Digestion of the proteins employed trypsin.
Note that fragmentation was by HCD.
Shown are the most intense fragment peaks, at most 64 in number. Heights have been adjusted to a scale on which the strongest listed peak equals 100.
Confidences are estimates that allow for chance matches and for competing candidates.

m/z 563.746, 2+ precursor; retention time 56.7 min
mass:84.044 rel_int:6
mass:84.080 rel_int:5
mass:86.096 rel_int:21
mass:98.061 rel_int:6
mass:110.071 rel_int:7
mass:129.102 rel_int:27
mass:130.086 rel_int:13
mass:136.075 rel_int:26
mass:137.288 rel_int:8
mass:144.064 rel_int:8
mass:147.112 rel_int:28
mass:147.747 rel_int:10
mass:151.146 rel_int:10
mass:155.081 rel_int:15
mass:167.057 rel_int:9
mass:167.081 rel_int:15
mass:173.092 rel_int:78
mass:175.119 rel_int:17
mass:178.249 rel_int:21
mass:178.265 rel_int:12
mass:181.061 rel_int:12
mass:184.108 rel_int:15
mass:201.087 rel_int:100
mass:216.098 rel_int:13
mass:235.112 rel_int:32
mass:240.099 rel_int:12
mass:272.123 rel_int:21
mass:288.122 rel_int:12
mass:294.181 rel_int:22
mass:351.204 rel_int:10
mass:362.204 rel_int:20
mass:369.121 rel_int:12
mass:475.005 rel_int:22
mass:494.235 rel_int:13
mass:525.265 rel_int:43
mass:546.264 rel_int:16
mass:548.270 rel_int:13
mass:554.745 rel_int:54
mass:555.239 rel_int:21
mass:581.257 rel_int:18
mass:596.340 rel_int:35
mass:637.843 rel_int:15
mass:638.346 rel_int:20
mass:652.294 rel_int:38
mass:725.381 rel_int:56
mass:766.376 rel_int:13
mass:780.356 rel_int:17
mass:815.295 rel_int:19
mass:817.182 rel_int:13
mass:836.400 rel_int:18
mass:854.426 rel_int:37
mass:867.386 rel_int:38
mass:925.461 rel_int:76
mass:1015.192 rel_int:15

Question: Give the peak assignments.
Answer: 147.112 = y1 +K; 294.181 = y2 +F; 581.257 = y5 +GDD; 652.294 = y6 +A; 780.356 = y8 +GA; 867.386 = y9 +S; 129.102 = y1-H2O; 130.086 = y1-NH3; 815.295 = b9-H2O; 554.745 = parent-H2O++; 555.239 = parent-NH3++; 216.098 = int. SGA; 84.044 = imm(Q-NH3); 84.080 = imm(K-NH3)

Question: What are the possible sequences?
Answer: QMSGAAGDDFK
ID confidence: firm, 99%
Likely co-fragmented peptide: AEAESLYQSK, charge 2, m/z 563.28; its peaks: 201.087 = b2; 272.123 = b3; 362.204 = y3; 525.265 = y4; 725.381 = y6; 854.426 = y7; 925.461 = y8